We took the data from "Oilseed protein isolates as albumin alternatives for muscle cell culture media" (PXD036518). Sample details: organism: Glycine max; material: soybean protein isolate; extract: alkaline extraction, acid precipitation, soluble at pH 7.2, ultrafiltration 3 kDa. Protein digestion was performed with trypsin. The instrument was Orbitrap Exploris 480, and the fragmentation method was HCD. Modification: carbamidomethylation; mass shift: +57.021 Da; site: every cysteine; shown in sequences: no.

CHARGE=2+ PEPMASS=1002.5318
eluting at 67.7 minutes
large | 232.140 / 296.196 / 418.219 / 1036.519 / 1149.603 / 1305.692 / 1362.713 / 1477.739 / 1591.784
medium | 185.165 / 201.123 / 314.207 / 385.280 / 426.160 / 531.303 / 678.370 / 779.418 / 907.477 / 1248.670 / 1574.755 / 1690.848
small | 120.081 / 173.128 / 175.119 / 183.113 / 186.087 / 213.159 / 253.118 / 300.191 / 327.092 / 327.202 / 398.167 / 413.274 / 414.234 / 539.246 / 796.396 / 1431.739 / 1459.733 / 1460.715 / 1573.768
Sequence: LSLVNDGGVIEQTFLWGR
Reliability: near certain
Mods: none; Calculated monoisotopic mass: 2003.0476 Da; Explained intensity: 95%; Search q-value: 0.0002; Residues the ladder does not order: L1-S2
Fragment ions:
| m/z | ion |
|---|---|
| 175.119 | y1 |
| 232.140 | y2 |
| 418.219 | y3 |
| 531.303 | y4 |
| 678.370 | y5 |
| 779.418 | y6 |
| 907.477 | y7 |
| 1036.519 | y8 |
| 1149.603 | y9 |
| 1248.670 | y10 |
| 1305.692 | y11 |
| 1362.713 | y12 |
| 1477.739 | y13 |
| 1591.784 | y14 |
| 796.396 | y14²⁺ |
| 1690.848 | y15 |
| 201.123 | b2 |
| 314.207 | b3 |
| 413.274 | b4 |
| 1459.733 | y13-H2O |
| 1460.715 | y13-NH3 |
| 1573.768 | y14-H2O |
| 1574.755 | y14-NH3 |
| 183.113 | b2-H2O |
| 296.196 | b3-H2O |
| 173.128 | a2 |
| 385.280 | a4 |
| 185.165 | int. LV-CO |
| 213.159 | int. LV |
| 300.191 | int. SLV |
| 327.202 | int. LVN |
| 414.234 | int. SLVN |
| 120.081 | imm F |